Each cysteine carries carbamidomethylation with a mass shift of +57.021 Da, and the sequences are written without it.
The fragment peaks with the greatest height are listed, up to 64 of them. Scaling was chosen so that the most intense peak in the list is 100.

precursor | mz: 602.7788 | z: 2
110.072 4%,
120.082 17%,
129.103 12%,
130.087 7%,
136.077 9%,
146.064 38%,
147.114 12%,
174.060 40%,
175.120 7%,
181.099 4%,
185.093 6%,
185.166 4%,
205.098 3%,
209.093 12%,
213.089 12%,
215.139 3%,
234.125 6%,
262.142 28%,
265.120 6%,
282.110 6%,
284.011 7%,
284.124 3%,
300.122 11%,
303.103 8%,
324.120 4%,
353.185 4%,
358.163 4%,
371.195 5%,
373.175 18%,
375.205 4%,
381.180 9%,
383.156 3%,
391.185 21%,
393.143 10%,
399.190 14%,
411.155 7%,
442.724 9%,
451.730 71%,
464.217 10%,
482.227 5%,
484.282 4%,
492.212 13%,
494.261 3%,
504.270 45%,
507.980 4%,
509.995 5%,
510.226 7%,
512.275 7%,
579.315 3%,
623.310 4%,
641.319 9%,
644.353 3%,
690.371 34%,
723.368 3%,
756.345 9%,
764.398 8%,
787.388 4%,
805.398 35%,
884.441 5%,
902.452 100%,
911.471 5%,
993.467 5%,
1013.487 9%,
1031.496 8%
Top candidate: (ac)-MEPDSVIEDK
Reliability: almost certain
Mods: acetylation on the N-terminus
Theoretical neutral mass: 1203.5329 Da
Explained intensity: 72%
Residues the ladder does not order: S5-V6
Fragment ions: y1-H2O 129.103, y1-NH3 130.087, a1 146.064, y1 147.114, b1 174.060, internal PD-CO 185.093, internal PD 213.089, y2 262.142, internal PDS-H2O 282.110, internal PDS 300.122, b2 303.103, internal IED 358.163, y3-H2O 373.175, y3 391.185, internal PDSV 399.190, y8-H2O 2+ 442.724, y8 2+ 451.730, y4 504.270, internal PDSVI 512.275, internal PDSVIE 641.319, y6 690.371, y7-H2O 787.388, y7 805.398, y8-H2O 884.441, y8 902.452, y9-H2O 1013.487, y9 1031.496

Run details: The sample is from Homo sapiens. The digestion used trypsin. The fragmentation method was HCD.